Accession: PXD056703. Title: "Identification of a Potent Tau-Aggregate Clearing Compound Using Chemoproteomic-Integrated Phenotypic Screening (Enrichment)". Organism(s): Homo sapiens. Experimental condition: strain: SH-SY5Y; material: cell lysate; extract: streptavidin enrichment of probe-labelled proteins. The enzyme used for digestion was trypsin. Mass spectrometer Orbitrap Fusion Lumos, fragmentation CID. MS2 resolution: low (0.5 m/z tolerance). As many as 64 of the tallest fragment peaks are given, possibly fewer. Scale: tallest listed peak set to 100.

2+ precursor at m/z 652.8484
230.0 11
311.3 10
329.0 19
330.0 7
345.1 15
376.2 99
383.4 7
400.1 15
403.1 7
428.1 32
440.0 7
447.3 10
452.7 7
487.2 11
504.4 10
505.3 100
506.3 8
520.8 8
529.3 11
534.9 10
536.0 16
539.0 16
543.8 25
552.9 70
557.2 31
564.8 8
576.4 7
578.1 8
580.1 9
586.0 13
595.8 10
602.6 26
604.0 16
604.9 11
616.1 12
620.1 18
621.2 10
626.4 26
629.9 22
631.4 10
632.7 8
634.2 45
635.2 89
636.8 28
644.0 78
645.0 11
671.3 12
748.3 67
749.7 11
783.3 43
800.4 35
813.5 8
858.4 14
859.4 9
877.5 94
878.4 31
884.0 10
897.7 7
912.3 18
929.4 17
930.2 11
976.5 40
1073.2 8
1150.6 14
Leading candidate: VTQVENEEK[TMT6plex]
Conf.: near certain, 99%
Modifications: a TMT 6/10/11-plex tag on K9; Formula: C52[13C]4H94N13[15N]O21; Calculated mass: 1303.6823 Da; Bond coverage: 7 of 8; Taxon: Homo sapiens; Observed mass: 1303.682 Da; Order taken from the database: V1-T2
Annotated peaks:
230.0 11 ?
311.3 10 b3-H2O
329.0 19 b3
330.0 7 ?
345.1 15 ?
376.2 99 y1
383.4 7 ?
400.1 15 ?
403.1 7 ?
428.1 32 b4
440.0 7 ?
447.3 10 ?
452.7 7 ?
487.2 11 y2-H2O
504.4 10 ?
505.3 100 y2
506.3 8 y2 iso1
520.8 8 ?
529.3 11 ?
534.9 10 ?
536.0 16 ?
539.0 16 ?
543.8 25 ?
552.9 70 y7++
557.2 31 b5
564.8 8 ?
576.4 7 ?
578.1 8 ?
580.1 9 ?
586.0 13 ?
595.8 10 ?
602.6 26 ?
604.0 16 ?
604.9 11 ?
616.1 12 ?
620.1 18 ?
621.2 10 ?
626.4 26 ?
629.9 22 ?
631.4 10 ?
632.7 8 ?
634.2 45 y3
635.2 89 ?
636.8 28 ?
644.0 78 precursor-H2O++
645.0 11 ?
671.3 12 b6
748.3 67 y4
749.7 11 ?
783.3 43 b7-NH3
800.4 35 b7
813.5 8 ?
858.4 14 ?
859.4 9 ?
877.5 94 y5
878.4 31 y5 iso1
884.0 10 ?
897.7 7 ?
912.3 18 b8-NH3
929.4 17 b8
930.2 11 ?
976.5 40 y6
1073.2 8 ?
1150.6 14 ?